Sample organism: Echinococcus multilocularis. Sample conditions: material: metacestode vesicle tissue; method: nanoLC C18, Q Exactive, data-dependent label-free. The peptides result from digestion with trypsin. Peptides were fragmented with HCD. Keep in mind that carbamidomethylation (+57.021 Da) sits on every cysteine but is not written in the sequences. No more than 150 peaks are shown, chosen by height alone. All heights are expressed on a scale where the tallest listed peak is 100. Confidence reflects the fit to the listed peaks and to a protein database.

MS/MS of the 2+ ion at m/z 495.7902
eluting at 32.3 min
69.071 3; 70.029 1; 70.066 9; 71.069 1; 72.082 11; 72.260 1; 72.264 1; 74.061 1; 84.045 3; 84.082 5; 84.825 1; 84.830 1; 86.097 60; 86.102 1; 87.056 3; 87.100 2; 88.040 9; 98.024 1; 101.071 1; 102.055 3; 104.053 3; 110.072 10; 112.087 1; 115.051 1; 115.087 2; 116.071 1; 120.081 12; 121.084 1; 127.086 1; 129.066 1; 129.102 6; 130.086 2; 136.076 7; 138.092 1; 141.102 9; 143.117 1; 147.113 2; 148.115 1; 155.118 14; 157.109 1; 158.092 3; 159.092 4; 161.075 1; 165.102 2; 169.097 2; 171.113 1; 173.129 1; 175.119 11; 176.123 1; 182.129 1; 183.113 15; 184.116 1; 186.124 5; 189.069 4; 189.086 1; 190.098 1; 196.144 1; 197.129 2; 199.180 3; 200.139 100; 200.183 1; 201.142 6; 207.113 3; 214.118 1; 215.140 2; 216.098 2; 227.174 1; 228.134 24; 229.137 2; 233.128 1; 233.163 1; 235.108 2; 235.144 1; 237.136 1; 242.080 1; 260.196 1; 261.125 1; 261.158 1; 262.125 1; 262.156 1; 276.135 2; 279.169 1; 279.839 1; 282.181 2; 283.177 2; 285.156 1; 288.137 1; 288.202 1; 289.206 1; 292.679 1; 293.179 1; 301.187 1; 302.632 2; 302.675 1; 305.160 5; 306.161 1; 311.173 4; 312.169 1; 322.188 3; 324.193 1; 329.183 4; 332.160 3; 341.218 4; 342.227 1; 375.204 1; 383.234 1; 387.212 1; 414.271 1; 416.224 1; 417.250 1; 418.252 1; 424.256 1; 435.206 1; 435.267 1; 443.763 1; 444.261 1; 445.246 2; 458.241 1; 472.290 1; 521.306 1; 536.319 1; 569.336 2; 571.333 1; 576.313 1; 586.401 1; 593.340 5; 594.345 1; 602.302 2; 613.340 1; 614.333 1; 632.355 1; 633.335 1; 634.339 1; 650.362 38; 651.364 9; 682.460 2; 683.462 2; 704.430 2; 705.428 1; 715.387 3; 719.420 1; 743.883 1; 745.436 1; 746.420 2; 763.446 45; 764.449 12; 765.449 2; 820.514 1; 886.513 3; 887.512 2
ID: NIIGGTIFR
Probability: 0.99
PTMs: none
Molecular formula: C45H75N13O12
Mass error: +0.0 ppm
Share of listed intensity explained: 63%
Bond coverage: 7 of 8
Residues whose order the peaks leave open: N1-I2
Peak labels: 175.119 -> y1 | 322.188 -> y2 | 435.267 -> y3 | 536.319 -> y4 | 593.340 -> y5 | 650.362 -> y6 | 763.446 -> y7 | 228.134 -> b2 | 341.218 -> b3 | 157.109 -> y1-H2O | 158.092 -> y1-NH3 | 305.160 -> y2-NH3 | 576.313 -> y5-NH3 | 632.355 -> y6-H2O | 633.335 -> y6-NH3 | 745.436 -> y7-H2O | 746.420 -> y7-NH3 | 324.193 -> b3-NH3 | 87.056 -> a1 | 200.139 -> a2 | 115.051 -> internal-GG | 143.117 -> internal-IG-CO | 171.113 -> internal-IG | 197.129 -> internal-TI-H2O | 199.180 -> internal-II-CO | 215.140 -> internal-TI | 216.098 -> internal-GGT | 227.174 -> internal-II | 233.163 -> internal-IF-CO | 261.158 -> internal-IF | 329.183 -> internal-IGGT | 74.061 -> imm. T | 86.097 -> imm. L/I | 112.087 -> imm. R-NH3 | 120.081 -> imm. F | 87.100 -> imm. L/I M+1 | 121.084 -> imm. F M+1 | 176.123 -> y1 M+1 | 200.183 -> internal-II-CO M+1 | 201.142 -> a2 M+1 | 229.137 -> b2 M+1 | 306.161 -> y2-NH3 M+1 | 594.345 -> y5 M+1 | 634.339 -> y6-NH3 M+1 | 651.364 -> y6 M+1 | 764.449 -> y7 M+1 | 765.449 -> y7 M+2